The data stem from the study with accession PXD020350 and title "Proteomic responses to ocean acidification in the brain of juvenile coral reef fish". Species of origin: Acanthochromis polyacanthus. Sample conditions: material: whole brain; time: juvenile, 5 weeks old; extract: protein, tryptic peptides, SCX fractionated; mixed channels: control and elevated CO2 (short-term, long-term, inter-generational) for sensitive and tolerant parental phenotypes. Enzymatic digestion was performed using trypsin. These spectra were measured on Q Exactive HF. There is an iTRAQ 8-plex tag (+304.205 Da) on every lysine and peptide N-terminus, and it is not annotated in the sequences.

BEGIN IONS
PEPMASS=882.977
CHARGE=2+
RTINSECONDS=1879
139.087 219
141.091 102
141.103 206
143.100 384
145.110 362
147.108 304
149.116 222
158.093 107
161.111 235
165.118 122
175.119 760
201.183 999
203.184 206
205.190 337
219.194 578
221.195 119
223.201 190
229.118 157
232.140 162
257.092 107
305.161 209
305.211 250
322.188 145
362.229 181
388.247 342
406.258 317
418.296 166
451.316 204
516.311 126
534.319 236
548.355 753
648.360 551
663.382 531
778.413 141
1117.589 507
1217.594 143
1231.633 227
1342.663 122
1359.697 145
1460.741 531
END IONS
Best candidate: TQNPIEDDLIFR (very high)
Formula: C71[13C]7H125N20[15N]O25; Calculated mass: 1763.9361 Da; Bond coverage: 8 of 11; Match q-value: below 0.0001; Order taken from the database: P4-E6
Assigned peaks: 158.093 -> y1-NH3, 175.119 -> y1, 229.118 -> internal DL, 305.161 -> y2-NH3, 305.211 -> tag ion, 322.188 -> y2, 406.258 -> b1, 516.311 -> b2-H2O, 534.319 -> b2, 548.355 -> y4, 648.360 -> b3, 663.382 -> y5, 778.413 -> y6, 1117.589 -> y9, 1217.594 -> b8, 1231.633 -> y10, 1342.663 -> y11-NH3, 1359.697 -> y11